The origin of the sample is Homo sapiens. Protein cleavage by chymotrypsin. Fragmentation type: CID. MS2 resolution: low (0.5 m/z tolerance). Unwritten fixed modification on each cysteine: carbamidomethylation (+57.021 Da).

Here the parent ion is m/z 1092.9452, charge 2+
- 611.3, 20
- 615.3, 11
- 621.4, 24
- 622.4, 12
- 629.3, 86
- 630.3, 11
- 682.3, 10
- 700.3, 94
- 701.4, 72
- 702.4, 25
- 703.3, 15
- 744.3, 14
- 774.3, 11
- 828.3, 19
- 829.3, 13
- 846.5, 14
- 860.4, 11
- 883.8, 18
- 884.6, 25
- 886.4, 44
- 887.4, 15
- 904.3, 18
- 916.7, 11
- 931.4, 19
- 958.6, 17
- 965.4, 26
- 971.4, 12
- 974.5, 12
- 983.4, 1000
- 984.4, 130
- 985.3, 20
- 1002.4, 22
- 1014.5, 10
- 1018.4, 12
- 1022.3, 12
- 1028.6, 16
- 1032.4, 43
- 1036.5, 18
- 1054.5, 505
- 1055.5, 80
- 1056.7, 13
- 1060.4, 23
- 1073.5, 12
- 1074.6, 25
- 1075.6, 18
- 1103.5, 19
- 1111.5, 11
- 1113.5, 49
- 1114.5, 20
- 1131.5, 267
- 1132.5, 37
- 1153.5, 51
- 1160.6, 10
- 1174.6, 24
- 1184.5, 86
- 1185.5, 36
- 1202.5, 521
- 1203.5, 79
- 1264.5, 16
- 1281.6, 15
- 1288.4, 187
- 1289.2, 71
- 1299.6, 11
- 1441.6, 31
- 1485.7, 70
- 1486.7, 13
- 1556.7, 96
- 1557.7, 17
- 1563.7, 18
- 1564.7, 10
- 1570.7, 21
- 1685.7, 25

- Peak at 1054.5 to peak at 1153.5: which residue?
  That is a gap of 99.0, so it matches valine (V) (residue mass 99.1).

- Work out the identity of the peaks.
  629.3	y5
700.3	y6
983.4	y9
1054.5	y10
1153.5	y11
1441.6	y13
1570.7	y14
1685.7	y15
1032.4	b9
1131.5	b10
1202.5	b11
1485.7	b14
1556.7	b15
965.4	y9-18
1113.5	b10-18
1184.5	b11-18
1174.6	a11
630.3	y5 13C
984.4	y9 13C
1055.5	y10 13C
1132.5	b10 13C
1203.5	b11 13C
1486.7	b14 13C
1557.7	b15 13C

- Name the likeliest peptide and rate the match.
  AAEDIDECQVAPGEAPTCDH [0.99]

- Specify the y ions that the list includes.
  y5, y6, y9, y10, y11, y13, y14 and y15.

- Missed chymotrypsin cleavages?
  Missed sites: 0.

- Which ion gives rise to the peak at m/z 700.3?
  m/z 700.3 corresponds to y6, i.e. the last 6 residues (APTCDH), charge 1+.

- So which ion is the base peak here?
  The peak at m/z 983.4 is y9: the last 9 residues (PGEAPTCDH), charge 1+.